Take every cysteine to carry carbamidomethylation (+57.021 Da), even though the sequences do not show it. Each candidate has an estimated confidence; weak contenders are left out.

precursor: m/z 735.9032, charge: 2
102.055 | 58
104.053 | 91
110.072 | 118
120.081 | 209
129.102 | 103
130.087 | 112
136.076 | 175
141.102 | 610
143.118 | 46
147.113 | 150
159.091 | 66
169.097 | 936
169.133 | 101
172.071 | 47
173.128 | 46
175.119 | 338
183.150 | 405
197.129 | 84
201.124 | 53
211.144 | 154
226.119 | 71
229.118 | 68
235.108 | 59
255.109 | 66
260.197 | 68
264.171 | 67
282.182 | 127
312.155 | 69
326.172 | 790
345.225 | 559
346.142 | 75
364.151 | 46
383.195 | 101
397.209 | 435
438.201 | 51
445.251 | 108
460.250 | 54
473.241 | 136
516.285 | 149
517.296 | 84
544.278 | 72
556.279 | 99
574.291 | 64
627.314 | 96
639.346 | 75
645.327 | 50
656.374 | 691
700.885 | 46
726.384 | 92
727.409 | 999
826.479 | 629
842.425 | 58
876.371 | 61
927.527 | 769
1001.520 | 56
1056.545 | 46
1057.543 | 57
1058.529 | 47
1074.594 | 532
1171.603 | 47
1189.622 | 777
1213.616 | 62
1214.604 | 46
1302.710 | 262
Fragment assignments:
imm. F 120.081
a2 141.102
b2 169.097
internal PV-CO 169.133
internal TV-CO 173.128
y1 175.119
internal PI-CO 183.150
internal PV 197.129
internal TV 201.124
internal PI 211.144
internal ID 229.118
b3-H2O 264.171
b3 282.182
internal PVD 312.155
internal PID 326.172
y3 345.225
internal DFT-H2O 346.142
internal DFT 364.151
internal APVD 383.195
b4 397.209
y4 460.250
internal PIDF 473.241
a5 516.285
b5 544.278
internal PIDFT 574.291
b6-H2O 627.314
y6-NH3 639.346
b6 645.327
y6 656.374
b7-H2O 726.384
y7 727.409
y8 826.479
y9 927.527
y10 1074.594
y11-H2O 1171.603
y11 1189.622
y12 1302.710
Rank 1: APIDFTVAPVDAVR
Certainty: 99%
PTMs: none | Calculated monoisotopic mass: 1469.7878 Da | Error: +2.7 ppm | Bond coverage: 10 of 13 | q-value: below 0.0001 | Order not fixed by the main ion series: A1-P2, P9-V10, A12-V13

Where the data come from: The proteins were cleaved with trypsin. How were the ions fragmented? By HCD.